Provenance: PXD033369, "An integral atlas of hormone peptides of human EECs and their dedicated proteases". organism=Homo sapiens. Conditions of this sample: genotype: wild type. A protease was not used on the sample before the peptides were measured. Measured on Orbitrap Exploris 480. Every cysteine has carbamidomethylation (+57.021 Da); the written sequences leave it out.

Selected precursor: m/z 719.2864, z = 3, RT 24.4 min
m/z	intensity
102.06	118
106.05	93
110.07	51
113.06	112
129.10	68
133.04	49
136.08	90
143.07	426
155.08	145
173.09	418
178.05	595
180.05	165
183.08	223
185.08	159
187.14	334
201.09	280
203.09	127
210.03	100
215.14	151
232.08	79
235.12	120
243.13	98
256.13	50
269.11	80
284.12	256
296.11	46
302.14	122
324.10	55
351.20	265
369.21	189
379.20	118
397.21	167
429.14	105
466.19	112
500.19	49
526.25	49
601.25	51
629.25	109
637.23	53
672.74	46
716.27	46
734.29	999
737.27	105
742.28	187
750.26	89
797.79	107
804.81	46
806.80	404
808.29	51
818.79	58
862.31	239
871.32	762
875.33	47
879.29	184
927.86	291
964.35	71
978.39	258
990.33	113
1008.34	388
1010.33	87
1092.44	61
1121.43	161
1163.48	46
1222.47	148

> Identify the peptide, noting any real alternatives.
1) EATLEECCAKDDPHACYS (confidence 99%)

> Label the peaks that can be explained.
106.05 -> y1, 269.11 -> y2, 429.14 -> y3, 500.19 -> y4, 734.29 -> y6, 964.35 -> y8, 1092.44 -> y9, 1163.48 -> y10, 742.28 -> y12(2+), 806.80 -> y13(2+), 871.32 -> y14(2+), 927.86 -> y15(2+), 978.39 -> y16(2+), 201.09 -> b2, 302.14 -> b3, 797.79 -> y13-18(2+), 862.31 -> y14-18(2+), 183.08 -> b2-18, 284.12 -> b3-18, 397.21 -> b4-18, 526.25 -> b5-18, 102.06 -> a1, 173.09 -> a2, 187.14 -> TL-28 internal, 215.14 -> TL internal, 232.08 -> CA internal, 235.12 -> PH internal, 243.13 -> LE internal, 296.11 -> CY-28 internal, 324.10 -> CY internal, 466.19 -> PHAC internal, 629.25 -> PHACY internal, 110.07 -> Imm-H, 133.04 -> Imm-C(cam), 136.08 -> Imm-Y

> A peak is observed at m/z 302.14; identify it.
The ion at m/z 302.14 is b3, corresponding to the first 3 residues (EAT), charge 1+.

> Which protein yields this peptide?
Albumin (ALB, P02769, Bos taurus), residues 377 to 394.

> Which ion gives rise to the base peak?
m/z 734.29 is y6: the last 6 residues (PHACYS), charge 1+.